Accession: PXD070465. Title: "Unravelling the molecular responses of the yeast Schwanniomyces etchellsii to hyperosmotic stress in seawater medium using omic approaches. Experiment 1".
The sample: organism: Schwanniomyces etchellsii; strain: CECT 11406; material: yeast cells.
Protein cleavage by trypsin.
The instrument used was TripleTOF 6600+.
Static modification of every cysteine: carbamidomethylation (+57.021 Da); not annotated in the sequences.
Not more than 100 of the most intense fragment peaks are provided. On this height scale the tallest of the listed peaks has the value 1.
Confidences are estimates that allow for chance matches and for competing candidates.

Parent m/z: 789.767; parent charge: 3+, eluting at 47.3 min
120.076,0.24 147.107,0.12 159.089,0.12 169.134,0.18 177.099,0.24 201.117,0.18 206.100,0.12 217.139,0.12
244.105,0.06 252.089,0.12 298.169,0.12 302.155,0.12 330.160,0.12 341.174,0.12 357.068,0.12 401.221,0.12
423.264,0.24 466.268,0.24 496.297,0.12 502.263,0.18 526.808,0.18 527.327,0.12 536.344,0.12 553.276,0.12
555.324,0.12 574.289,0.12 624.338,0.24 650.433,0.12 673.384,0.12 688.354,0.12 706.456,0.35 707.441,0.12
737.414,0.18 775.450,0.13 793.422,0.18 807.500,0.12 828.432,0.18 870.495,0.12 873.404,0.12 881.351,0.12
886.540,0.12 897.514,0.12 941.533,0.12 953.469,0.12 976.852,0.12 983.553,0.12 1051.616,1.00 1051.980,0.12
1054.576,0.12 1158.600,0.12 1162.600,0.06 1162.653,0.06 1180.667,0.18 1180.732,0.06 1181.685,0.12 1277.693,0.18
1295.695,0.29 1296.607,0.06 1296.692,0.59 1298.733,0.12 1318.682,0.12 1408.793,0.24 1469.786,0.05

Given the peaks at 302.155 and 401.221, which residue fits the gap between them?
Gap of 99.066 observed, consistent with residue mass 99.068 for valine (V).

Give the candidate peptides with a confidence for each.
#1 GFPVTSVASLLDEPFTGILYLK: 99%

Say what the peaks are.
177.10 (a2) | 302.16 (b3) | 401.22 (b4) | 423.26 (y3) | 502.26 (b5) | 536.34 (y4) | 688.35 (b7) | 706.46 (y6) | 807.50 (y7) | 828.43 (b9-H2O) | 1051.62 (y9) | 1054.58 (b11-H2O) | 1162.65 (y10-H2O) | 1180.67 (y10) | 1277.69 (y11-H2O) | 1295.70 (y11) | 1408.79 (y12)